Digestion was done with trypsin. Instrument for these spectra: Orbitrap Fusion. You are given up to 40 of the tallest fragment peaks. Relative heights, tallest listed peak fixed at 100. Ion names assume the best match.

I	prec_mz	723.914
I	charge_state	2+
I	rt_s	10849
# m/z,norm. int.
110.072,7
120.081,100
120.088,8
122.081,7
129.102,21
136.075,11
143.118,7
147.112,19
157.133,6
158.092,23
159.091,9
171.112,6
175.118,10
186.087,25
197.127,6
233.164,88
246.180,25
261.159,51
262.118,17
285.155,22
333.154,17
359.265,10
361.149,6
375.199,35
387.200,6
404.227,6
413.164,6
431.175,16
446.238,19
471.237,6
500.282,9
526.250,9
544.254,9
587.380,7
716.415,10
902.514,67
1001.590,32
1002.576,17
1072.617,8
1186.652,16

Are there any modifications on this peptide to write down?
No reportable modification.

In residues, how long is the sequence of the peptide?
A total of 13 residues.

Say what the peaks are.
147.112 (y1 +K); 246.180 (y2 +V); 359.265 (y3 +I); 587.380 (y5 +DL); 716.415 (y6 +E); 902.514 (y8 +SV); 1001.590 (y9 +V); 1072.617 (y10 +A); 1186.652 (y11 +N); 261.159 (b2 +LF); 375.199 (b3 +N); 446.238 (b4 +A); 129.102 (y1-H2O); 233.164 (a2); 143.118 (int(AV-CO)); 158.092 (int(NA-CO)); 171.112 (int(AV)); 186.087 (int(NA)); 262.118 (int(FN)); 285.155 (int(NAV)); 333.154 (int(FNA)); 431.175 (int(SVED)); 120.081 (imm F)

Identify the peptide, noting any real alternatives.
LFNAVSVEDLIVK - 99%

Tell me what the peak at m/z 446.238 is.
m/z 446.238 is assigned as b4, that is, the first 4 residues (LFNA), charge 1+.

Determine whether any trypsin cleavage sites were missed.
No, none.

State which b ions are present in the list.
b2, b3 and b4.

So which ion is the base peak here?
Identity of m/z 120.081: imm F - the immonium ion of phenylalanine.